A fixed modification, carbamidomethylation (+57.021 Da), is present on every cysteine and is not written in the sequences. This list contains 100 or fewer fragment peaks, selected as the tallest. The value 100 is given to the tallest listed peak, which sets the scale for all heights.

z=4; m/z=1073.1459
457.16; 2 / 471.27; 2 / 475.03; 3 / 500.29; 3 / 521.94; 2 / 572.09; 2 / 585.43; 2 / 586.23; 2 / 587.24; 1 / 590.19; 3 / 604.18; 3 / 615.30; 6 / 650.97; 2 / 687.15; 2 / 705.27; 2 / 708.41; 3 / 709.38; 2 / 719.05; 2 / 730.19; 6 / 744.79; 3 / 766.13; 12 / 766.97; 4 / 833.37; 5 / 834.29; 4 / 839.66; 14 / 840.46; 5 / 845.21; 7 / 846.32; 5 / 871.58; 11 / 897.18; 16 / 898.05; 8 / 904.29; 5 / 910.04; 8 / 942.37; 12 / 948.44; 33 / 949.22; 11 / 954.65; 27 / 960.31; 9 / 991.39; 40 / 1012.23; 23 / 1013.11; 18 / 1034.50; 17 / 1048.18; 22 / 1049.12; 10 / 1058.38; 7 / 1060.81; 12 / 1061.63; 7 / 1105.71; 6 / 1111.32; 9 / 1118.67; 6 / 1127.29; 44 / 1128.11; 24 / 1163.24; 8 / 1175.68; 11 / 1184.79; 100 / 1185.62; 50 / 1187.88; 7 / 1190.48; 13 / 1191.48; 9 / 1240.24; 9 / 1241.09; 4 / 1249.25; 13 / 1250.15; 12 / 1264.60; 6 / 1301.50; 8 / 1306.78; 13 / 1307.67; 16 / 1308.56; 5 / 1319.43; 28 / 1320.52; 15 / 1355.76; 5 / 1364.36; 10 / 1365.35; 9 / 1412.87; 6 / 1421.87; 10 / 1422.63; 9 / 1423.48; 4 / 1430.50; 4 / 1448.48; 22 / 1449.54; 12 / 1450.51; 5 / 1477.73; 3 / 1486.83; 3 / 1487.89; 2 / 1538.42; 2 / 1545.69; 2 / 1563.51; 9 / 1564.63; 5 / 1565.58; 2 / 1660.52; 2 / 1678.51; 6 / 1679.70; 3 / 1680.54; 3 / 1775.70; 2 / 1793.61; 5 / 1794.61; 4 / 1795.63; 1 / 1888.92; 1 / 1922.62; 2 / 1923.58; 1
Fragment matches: y10^2+ at 586.23; y12^2+ at 708.41; y13^2+ at 766.13; y17^2+ at 1012.23; y19^2+ at 1127.29; y20^2+ at 1184.79; y22^3+ at 871.58; y23^2+ at 1364.36; y23^3+ at 910.04; y24^2+ at 1421.87; y24^3+ at 948.44; y25^3+ at 991.39; b5 at 500.29; b6 at 615.30; b7 at 730.19; b8 at 845.21; b9 at 960.31; b11 at 1190.48; b12 at 1319.43; b13 at 1448.48; b14 at 1563.51; b15 at 1678.51; b16 at 1793.61; b17 at 1922.62; y20-H2O^2+ at 1175.68; b13-H2O at 1430.50; y14^2+ or b15^2+ at 839.66; y15^2+ or b16^2+ at 897.18; b9-H2O or y24-H2O^3+ at 942.37; y16^2+ or y8-NH3 at 954.65; y21-H2O^2+ or b22-H2O^2+ at 1240.24; y21^2+ or b22^2+ at 1249.25; b12-H2O or y33-H2O^3+ at 1301.50; y22^2+ or b23^2+ at 1306.78; b11 M+1 at 1191.48; b12 M+1 at 1320.52; b13 M+1 at 1449.54; b14 M+1 at 1564.63; b15 M+1 at 1679.70; b16 M+1 at 1794.61; b17 M+1 at 1923.58
Ranked matches:
1. LAADEDDDDDDEEDDDEDDDDDDFDDEEAEEKAPVK(carb)K | weak, 45%
2. LAADEDDDDDDEEDDDEDDDDDDFDDEEAEEK(carb)APVKK | very weak, 35%
3. none of these | very weak, 20%

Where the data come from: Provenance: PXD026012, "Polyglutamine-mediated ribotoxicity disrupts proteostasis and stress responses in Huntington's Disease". Species in the dataset: Homo sapiens and Mus musculus. Conditions of this sample: method: CID, ion trap MS/MS peak list (MaxQuant). enzyme=trypsin. The fragment scans are low resolution (about ±0.5 m/z).